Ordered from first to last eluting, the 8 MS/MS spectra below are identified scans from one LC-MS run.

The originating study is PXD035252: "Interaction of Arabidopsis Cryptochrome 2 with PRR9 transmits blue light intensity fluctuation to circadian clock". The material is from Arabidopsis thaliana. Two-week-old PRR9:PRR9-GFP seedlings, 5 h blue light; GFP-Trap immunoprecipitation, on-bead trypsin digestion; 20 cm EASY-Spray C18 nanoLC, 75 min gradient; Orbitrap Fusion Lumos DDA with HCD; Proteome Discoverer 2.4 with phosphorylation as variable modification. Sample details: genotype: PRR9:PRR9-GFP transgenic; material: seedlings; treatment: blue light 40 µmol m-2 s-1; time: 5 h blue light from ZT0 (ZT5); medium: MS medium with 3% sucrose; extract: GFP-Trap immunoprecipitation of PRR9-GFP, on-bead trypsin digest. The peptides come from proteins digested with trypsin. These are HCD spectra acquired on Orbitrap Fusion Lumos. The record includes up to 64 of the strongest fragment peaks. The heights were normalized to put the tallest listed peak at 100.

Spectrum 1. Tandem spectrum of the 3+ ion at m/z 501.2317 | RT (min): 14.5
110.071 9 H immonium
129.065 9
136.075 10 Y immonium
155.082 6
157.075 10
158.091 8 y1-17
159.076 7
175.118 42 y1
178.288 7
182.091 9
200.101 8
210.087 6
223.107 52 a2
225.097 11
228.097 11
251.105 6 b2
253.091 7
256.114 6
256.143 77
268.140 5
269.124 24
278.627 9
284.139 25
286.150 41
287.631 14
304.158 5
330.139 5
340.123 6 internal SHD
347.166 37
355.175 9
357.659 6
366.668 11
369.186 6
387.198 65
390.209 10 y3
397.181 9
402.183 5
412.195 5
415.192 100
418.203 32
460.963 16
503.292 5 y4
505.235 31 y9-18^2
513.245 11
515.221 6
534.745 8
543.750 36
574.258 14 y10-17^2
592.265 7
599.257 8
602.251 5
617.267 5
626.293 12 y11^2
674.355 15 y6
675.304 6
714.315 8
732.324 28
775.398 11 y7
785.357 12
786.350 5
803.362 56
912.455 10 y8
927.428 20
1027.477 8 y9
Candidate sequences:
#1 SYSHDHTGNLTNR, confident, 99%
Mods: none | Matched intensity: 23% | Order not fixed by the main ion series: S1-Y2, S3-H4, G8-N9, T11-N12

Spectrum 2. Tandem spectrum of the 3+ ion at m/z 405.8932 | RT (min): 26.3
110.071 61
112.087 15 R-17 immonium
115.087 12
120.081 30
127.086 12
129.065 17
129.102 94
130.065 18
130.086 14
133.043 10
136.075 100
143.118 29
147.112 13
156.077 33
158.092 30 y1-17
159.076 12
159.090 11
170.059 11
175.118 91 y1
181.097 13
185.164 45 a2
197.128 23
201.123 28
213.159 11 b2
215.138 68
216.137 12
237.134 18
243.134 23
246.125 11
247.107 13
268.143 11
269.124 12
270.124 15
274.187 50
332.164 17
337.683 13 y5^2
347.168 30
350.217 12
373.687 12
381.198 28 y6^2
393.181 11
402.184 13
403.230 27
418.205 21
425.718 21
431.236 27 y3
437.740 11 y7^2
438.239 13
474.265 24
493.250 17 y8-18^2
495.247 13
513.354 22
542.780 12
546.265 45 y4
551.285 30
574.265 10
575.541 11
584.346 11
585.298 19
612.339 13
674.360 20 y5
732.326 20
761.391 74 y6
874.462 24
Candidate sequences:
#1 VLEISKDQQR, confident, 99%
Mods: none | Matched intensity: 27% | Order not fixed by the main ion series: V1-L2

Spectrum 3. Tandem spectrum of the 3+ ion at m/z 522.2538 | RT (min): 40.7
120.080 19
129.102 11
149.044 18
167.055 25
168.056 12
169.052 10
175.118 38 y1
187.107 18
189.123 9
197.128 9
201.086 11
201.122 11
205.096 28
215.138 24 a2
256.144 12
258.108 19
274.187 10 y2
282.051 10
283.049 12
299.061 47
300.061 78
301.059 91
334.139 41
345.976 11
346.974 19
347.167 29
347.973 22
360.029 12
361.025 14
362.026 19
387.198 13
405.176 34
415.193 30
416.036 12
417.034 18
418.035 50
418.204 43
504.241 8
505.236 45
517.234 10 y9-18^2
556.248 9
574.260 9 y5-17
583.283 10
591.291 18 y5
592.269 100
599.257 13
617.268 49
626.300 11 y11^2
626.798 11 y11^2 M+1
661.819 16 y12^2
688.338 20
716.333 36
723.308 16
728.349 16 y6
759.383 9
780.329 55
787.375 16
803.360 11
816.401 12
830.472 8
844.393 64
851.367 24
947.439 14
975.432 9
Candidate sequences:
#1 ELASIEGHHGMEVR, probable, 90%
Mods: none | Matched intensity: 11% | Order not fixed by the main ion series: E1-L2, S4-H8, G10-E12

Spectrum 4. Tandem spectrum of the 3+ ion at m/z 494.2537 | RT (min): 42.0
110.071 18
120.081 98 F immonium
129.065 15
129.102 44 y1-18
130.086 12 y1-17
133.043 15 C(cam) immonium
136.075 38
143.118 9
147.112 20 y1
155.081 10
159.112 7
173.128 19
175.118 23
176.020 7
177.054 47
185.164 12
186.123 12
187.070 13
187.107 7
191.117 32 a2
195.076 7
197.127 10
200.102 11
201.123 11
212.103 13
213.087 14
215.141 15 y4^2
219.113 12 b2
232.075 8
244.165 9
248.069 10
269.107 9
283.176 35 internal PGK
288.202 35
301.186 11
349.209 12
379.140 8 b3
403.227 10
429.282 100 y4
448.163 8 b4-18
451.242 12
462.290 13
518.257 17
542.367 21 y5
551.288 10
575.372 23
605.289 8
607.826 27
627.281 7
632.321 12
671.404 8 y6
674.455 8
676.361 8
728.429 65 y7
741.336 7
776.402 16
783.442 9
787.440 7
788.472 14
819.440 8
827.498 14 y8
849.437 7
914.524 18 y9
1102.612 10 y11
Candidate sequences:
#1 FAC[Carbamidomethyl]STSVGELPGKK, confident, 99%
Mods: carbamidomethylation on C3 | Matched intensity: 46% | Order not fixed by the main ion series: F1-A2, S4-T5, P11-K13

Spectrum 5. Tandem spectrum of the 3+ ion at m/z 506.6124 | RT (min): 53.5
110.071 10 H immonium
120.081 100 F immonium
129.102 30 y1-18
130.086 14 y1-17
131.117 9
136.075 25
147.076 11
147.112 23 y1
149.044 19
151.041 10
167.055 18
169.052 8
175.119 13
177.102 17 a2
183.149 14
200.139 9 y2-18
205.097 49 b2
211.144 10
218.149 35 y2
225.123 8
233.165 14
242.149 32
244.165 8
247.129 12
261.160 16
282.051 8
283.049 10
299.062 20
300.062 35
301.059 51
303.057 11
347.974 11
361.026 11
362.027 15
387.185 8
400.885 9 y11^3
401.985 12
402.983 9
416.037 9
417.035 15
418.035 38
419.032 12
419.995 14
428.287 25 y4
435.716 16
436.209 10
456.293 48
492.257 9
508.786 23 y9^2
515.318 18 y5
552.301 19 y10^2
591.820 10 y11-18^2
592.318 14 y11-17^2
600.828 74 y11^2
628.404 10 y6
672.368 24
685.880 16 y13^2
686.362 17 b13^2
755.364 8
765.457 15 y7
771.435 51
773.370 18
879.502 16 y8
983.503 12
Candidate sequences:
#1 FGLPSHNHLSPIAK, confident, 99%
Mods: none | Matched intensity: 44% | Order not fixed by the main ion series: P11-I12

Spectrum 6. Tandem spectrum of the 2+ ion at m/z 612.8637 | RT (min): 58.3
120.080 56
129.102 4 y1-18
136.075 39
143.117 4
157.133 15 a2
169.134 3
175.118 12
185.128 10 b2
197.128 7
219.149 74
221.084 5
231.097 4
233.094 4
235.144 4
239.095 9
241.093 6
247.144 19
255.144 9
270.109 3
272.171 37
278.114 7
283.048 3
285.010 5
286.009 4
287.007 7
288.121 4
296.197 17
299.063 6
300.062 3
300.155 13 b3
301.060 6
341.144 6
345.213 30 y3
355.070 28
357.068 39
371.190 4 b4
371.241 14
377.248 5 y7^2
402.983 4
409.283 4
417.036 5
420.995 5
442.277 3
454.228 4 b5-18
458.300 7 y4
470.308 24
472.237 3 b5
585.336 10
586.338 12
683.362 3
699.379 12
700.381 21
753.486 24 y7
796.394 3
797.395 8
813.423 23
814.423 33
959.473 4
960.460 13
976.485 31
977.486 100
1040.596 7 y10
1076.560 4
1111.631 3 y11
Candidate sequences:
#1 LADATPVVIPTK, probable, 90%
Mods: none | Matched intensity: 15% | Order not fixed by the main ion series: P6-V8, P10-K12
Likely also present: FVYNNDVVPR (2+, m/z 611.82): y1 175.118, b2 247.144, y2 272.171, y3 371.241, y4 470.308, y5 585.336, y6 699.379, y7 813.423, y8 976.485

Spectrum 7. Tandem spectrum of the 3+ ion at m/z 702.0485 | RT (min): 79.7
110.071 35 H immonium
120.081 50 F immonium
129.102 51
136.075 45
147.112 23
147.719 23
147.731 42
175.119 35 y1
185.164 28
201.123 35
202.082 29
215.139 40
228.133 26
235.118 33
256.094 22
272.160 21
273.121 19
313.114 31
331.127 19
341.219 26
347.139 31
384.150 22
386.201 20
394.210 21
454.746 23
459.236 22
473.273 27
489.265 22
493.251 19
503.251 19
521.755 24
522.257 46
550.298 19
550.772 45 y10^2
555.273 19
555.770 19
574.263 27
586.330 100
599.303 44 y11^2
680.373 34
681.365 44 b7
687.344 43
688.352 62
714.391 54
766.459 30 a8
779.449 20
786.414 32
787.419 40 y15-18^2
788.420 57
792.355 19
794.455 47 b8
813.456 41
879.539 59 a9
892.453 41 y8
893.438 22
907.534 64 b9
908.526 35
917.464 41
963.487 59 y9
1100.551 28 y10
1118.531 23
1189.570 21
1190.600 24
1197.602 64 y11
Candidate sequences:
#1 RPATSPAIIPHAGDDLLGFR, probable, 90%
Mods: none | Matched intensity: 31% | Order not fixed by the main ion series: R1-A7, G13-F19

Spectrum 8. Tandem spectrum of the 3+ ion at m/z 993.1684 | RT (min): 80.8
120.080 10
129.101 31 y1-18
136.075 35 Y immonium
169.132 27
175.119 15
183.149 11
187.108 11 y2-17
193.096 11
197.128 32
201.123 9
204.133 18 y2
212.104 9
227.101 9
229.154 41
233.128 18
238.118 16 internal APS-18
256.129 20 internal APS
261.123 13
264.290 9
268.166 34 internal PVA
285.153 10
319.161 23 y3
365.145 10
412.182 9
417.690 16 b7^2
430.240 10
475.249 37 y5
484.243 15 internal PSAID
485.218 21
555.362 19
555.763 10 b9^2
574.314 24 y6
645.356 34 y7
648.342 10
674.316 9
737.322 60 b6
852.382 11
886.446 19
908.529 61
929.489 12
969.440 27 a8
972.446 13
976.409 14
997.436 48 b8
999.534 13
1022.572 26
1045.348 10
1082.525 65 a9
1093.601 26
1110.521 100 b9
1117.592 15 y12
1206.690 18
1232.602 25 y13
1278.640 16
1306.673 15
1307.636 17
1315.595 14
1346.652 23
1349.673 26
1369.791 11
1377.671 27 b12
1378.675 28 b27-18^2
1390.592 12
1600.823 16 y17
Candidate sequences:
#1 SRDYTNPYLPVAPSAIDSTGQVAVGVDGK, probable, 90%
Mods: none | Matched intensity: 52% | Order not fixed by the main ion series: S1-N6, P10-A12, P13-I16, S18-V22, G25-V26, G28-K29
Likely also present: SVVESNYLANPANAPGILR (2+, m/z 993.03): y1 175.119, y5 555.362, y9 908.529, y10 1022.572, y12 1206.690